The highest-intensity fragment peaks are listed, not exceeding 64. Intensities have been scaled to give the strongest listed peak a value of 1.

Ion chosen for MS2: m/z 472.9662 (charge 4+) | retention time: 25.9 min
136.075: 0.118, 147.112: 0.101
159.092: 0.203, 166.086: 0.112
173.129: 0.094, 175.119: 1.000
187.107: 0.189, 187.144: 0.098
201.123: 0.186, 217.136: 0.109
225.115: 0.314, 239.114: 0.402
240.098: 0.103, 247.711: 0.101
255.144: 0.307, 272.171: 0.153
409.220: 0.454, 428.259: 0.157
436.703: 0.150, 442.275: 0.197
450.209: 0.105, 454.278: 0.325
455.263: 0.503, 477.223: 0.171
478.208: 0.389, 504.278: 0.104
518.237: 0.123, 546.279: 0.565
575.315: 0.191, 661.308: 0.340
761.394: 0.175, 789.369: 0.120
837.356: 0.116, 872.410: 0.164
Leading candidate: QQTHMLDVM(ox)QDHFSR, 0.98
Calculated mass: 1887.8356 Da | Matched intensity: 46% | Cleavages seen: 6 of 14 | Protein: Clusterin (CLU, P10909) | Position in protein: 168-182
Matched peaks: 175.119 is y1+, 409.220 is y3+, 546.279 is y4+, 661.308 is y5+, 789.369 is y6+, 518.237 is y8++, 239.114 is b2-H2O+, 240.098 is b2-NH3+, 478.208 is b4-NH3+, 837.356 is b7-NH3+

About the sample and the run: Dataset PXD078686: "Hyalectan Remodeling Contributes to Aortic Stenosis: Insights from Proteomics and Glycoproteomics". Sample organism: Homo sapiens. Experimental condition: material: aortic valve leaflet; extract: 4 M guanidine hydrochloride extract (core matrisome), deglycosylated. Digestion of the proteins employed trypsin. The mass spectrometer used was Q Exactive HF, with HCD as the fragmentation method.